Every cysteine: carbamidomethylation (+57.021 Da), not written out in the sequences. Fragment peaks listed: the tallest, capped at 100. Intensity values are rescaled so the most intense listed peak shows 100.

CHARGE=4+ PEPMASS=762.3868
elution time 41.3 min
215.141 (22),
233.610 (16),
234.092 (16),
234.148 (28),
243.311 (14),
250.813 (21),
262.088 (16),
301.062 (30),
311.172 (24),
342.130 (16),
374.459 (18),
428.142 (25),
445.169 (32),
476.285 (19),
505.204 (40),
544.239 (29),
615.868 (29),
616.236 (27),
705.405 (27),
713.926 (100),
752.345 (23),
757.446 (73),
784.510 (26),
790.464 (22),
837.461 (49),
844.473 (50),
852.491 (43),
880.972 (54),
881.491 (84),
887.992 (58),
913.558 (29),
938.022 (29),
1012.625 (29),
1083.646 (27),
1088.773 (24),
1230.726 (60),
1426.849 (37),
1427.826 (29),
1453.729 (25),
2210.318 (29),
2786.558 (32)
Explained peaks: 234.148 [y2 +SK], 784.510 [y7], 913.558 [y8 +E], 1012.625 [y9 +V], 1083.646 [y10 +A], 1230.726 [y11 +F], 615.868 [y11²⁺], 1426.849 [y13 +PV], 713.926 [y13²⁺], 476.285 [y13³⁺], 757.446 [y14²⁺ +S], 837.461 [y15²⁺ +C], 880.972 [y16²⁺ +S], 445.169 [b5], 705.405 [y13-NH3²⁺], 428.142 [b5-NH3]
Putative IDs:
- SGGNEIGGDGGSGQISCSPVFAVERPIALSK - probable, 90%
Molecular formula: C128H208N38O46S
Theoretical neutral mass: 3045.4826 Da
Precursor error: +11.7 ppm
Cleavages seen: 11 of 30
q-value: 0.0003
Protein match: Nucleoprotein (NP, A0A346MLC8)
Residues: 448-478
Precursor neutral mass: 3045.518 Da

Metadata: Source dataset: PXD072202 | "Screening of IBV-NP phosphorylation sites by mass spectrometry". The study covers Influenza B virus and Influenza B virus (B/Yamanashi/61/2008). Recorded for this sample: strain: B/Yamanashi/61/2008; extract: in-gel tryptic digest. Digestion of the proteins employed trypsin. The mass spectrometer used for acquisition was Q Exactive.